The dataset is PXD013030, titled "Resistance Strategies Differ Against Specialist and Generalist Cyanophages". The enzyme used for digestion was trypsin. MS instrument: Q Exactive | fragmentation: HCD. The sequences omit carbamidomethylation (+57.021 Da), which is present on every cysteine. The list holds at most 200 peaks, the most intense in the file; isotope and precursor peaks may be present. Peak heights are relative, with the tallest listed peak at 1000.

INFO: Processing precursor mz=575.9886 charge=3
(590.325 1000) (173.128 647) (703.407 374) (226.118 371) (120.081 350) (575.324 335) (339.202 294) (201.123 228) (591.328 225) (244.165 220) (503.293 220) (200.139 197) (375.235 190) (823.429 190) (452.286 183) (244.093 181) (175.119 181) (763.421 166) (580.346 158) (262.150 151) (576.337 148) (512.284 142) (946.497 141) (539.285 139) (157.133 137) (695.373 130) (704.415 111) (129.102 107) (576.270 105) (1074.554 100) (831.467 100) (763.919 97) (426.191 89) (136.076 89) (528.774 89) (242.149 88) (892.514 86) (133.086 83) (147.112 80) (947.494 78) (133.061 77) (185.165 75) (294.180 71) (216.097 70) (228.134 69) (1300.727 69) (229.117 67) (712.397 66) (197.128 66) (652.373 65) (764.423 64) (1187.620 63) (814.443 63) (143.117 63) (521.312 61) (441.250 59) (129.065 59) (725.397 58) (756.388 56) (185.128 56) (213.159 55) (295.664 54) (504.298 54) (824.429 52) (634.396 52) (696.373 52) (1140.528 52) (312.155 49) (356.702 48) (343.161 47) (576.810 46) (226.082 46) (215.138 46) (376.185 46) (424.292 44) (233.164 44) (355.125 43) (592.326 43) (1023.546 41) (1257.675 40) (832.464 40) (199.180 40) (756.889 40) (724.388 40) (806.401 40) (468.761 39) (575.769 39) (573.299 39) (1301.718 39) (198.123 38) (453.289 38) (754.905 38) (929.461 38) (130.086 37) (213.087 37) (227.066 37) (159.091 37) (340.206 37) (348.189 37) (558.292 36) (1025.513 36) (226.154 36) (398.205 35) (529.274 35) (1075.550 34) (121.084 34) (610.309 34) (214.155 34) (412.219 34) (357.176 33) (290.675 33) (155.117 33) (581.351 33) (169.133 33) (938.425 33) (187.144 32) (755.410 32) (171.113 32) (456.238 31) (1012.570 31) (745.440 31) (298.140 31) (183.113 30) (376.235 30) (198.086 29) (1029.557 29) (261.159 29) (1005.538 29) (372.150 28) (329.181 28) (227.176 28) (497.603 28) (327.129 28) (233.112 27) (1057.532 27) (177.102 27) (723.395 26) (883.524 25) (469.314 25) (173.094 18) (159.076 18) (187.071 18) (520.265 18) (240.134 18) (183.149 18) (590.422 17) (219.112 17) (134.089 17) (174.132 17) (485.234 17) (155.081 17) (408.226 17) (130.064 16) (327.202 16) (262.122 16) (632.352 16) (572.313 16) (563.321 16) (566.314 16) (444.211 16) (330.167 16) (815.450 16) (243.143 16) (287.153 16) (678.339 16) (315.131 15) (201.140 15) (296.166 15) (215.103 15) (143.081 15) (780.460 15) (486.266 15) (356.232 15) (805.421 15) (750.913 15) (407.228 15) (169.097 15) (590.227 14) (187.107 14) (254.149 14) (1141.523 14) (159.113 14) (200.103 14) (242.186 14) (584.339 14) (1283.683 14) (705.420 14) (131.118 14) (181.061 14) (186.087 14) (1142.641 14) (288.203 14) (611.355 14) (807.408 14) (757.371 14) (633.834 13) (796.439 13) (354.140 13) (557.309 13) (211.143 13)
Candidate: SLPQLLQDQLSQLSR [99%]
Monoisotopic mass: 1724.9421 Da; Precursor error: +1.1 ppm; Share of listed intensity explained: 54%; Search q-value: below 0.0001; Order taken from the database: S1-L2, P3-Q4
Peaks accounted for:
| m/z | ion |
|---|---|
| 590.325 | y5 |
| 173.128 | a2 |
| 703.407 | y6 |
| 226.118 | int PQ |
| 339.202 | int LPQ |
| 201.123 | b2 |
| 591.328 | y5+i |
| 503.293 | y4 |
| 375.235 | y3 |
| 452.286 | int LPQL |
| 244.093 | int QD |
| 175.119 | y1 |
| 763.421 | y13^2 |
| 580.346 | int PQLLQ |
| 262.150 | y2 |
| 946.497 | y8 |
| 695.373 | int PQLLQD |
| 704.415 | y6+i |
| 1074.554 | y9 |
| 831.467 | y7 |
| 763.919 | y13^2+i |
| 528.774 | y9-H2O^2 |
| 242.149 | int QL |
| 947.494 | y8+i |
| 216.097 | int SQ |
| 1300.727 | y11 |
| 764.423 | y13^2+2i |
| 814.443 | y7-NH3 |
| 521.312 | b5-H2O |
| 295.664 | y5^2 |
| 504.298 | y4+i |
| 634.396 | b6-H2O |
| 696.373 | int PQLLQD+i |
| 592.326 | y5+2i |
| 1023.546 | b9 |
| 832.464 | y7+i |
| 199.180 | int LL-CO |
| 573.299 | y5-NH3 |
| 198.123 | int PQ-CO |
| 453.289 | int LPQL+i |
| 754.905 | y13-NH3^2 |
| 929.461 | y8-NH3 |
| 340.206 | int LPQ+i |
| 529.274 | y9-H2O^2+i |
| 1075.550 | y9+i |
| 214.155 | int QL-CO |
| 357.176 | int LQD |
| 581.351 | int PQLLQ+i |
| 755.410 | y13-NH3^2+i |
| 183.113 | b2-H2O |
| 376.235 | y3+i |
| 198.086 | int SQ-H2O |
| 1005.538 | b9-H2O |
| 372.150 | int QDQ |
| 329.181 | int QLS |
| 227.176 | int LL |
| 1057.532 | y9-NH3 |
| 183.149 | int LP-CO |
| 174.132 | a2+i |
| 485.234 | int LQDQ |
| 408.226 | b4-H2O |
| 572.313 | y5-H2O |
| 444.211 | int DQLS |
| 815.450 | y7-NH3+i |
| 243.143 | y4-H2O^2 |
| 287.153 | y5-NH3^2 |
| 296.166 | y5^2+i |
| 780.460 | b7 |
| 486.266 | y4-NH3 |
| 407.228 | y7-H2O^2 |
| 1283.683 | y11-NH3 |
| 705.420 | y6+2i |
| 211.143 | int LP |